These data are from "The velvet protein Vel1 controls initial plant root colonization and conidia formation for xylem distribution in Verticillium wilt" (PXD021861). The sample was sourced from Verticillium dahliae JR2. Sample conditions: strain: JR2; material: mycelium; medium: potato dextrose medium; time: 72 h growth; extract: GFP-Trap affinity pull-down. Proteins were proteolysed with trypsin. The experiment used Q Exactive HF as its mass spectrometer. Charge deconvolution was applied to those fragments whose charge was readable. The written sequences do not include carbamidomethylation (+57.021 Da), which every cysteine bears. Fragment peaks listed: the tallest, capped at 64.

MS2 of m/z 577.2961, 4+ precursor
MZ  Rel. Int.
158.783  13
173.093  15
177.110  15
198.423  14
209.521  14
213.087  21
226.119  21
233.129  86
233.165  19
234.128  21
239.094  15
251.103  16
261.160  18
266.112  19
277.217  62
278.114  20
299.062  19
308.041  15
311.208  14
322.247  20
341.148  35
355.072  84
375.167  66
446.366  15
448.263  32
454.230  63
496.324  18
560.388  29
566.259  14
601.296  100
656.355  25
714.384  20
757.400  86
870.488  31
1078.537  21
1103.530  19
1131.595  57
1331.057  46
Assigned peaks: y4 at 496.324, y5 +C at 656.355, y6 +T at 757.400, y7 +L at 870.488, y9 +NF at 1131.595, b2 +DP at 213.087, b4 +AG at 341.148, b5 +L at 454.230, b6 +F at 601.296, b7 +L at 714.384, b3-18 at 266.112, internal-PAG at 226.119, internal-NPY at 375.167
Assignment: DPAGLFLSNPYNFLTCHLVK
Confidence: firm
Mods: only the fixed ones
Calculated mass: 2305.1565 Da
Mass error: -0.5 ppm
Bond coverage: 10 of 19
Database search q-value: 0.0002
Species: Verticillium dahliae
Stretches of unproven order: D1-P2, A3-G4, S8-Y11, N12-F13, H17-K20